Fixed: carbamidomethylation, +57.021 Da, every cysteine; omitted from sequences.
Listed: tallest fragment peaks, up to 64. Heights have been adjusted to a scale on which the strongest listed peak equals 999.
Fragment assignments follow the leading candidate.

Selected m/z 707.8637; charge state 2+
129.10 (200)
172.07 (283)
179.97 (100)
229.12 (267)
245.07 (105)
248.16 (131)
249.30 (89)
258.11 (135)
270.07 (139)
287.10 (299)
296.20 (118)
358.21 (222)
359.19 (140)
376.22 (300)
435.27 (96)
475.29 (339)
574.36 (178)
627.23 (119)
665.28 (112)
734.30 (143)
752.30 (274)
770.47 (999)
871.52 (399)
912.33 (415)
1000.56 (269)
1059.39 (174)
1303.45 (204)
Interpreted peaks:
248.16  y2 +TK
376.22  y3 +Q
475.29  y4 +V
574.36  y5 +V
770.47  y7 +PV
871.52  y8 +T
1000.56  y9 +E
172.07  b2 +NG
287.10  b3 +D
129.10  y1-H2O
358.21  y3-H2O
359.19  y3-NH3
270.07  b3-NH3
627.23  b6-H2O
258.11  int(QE)
296.20  int(PVV)
Matches:
* NGDQETPVVVQTK - high
Chemical formula: C59H99N17O23; Theoretical neutral mass: 1413.7100 Da; Error: +2.0 ppm; Matched intensity: 68%; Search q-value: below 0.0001; From protein: Stage III sporulation protein AG (BATR1942_10500, A0ABN3ZBX1); Position in protein: 170-182; Taxon: Bacillus atrophaeus; Precursor neutral mass: 1413.713 Da

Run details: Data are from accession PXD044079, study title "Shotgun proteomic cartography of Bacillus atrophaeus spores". The sample was sourced from Bacillus atrophaeus ATCC 9372. Proteins were subjected to digestion with trypsin. MS instrument: Q Exactive HF.